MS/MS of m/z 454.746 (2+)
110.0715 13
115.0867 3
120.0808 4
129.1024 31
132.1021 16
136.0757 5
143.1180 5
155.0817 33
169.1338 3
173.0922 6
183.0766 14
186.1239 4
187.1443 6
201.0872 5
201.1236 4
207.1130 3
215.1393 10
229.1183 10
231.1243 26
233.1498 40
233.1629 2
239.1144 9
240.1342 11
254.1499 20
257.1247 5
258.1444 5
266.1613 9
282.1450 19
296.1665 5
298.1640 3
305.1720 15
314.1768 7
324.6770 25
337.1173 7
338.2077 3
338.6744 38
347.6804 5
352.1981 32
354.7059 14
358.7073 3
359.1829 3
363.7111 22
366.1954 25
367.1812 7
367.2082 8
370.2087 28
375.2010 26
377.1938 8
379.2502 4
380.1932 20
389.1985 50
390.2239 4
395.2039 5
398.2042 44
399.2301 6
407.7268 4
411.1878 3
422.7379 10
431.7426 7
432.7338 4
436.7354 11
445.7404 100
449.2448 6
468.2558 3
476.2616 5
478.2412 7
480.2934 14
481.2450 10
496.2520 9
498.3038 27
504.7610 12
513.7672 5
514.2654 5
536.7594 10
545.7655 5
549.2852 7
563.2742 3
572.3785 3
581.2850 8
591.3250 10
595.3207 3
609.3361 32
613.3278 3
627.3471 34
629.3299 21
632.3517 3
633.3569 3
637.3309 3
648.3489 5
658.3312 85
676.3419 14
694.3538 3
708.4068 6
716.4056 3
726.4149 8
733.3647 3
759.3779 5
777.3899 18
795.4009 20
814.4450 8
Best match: [-17.0265]-QAVEKHTL
Confidence: high, 99%
Modifications: cyclisation to pyroglutamate on the N-terminus; Formula: C40H65N11O13; Theoretical neutral mass: 907.4763 Da; Bond coverage: 7 of 7; Source protein: cGMP-dependent 3',5'-cyclic phosphodiesterase (PDE2A, O00408); Order not fixed by the main ion series: none
Explained peaks: immonium H 110.07, y_1 132.10, a_2 155.08, b_2 183.08, VE-CO internal 201.12, y_2-H2O 215.14, VE internal 229.12, y_2 233.15, HT internal 239.11, EK-H2O internal 240.13, a_3 254.15, EK internal 258.14, KH internal 266.16, b_3 282.15, y_5-H2O 2+ 305.17, y_5 2+ 314.18, b_6 2+ 338.67, y_3-H2O 352.20, y_6-H2O 2+ 354.71, y_6 2+ 363.71, KHT internal 367.21, y_3 370.21, EKH-H2O internal 377.19, b_7-H2O 2+ 380.19, b_7 2+ 389.20, y_7-H2O 2+ 390.22, EKH internal 395.20, y_7 2+ 399.23, b_4 411.19, parent-H2O 2+ 445.74, y_4-H2O 480.29, EKHT internal 496.25, y_4 498.30, y_5-H2O 609.34, y_5 627.35, a_6 648.35, b_6-H2O 658.33, b_6 676.34, y_6-H2O 708.41, y_6 726.41, b_7-H2O 759.38, b_7 777.39

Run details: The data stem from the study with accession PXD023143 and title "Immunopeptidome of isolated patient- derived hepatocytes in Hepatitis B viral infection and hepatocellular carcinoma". The sample originates from Homo sapiens. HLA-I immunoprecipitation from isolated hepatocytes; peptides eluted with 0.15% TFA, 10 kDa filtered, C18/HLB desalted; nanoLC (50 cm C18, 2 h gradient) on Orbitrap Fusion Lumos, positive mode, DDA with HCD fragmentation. The sample: extract: HLA-I bound peptides (immunoprecipitation). The peptides were analyzed without enzymatic digestion. Instrument used: Orbitrap Fusion Lumos. Fragmentation used: HCD.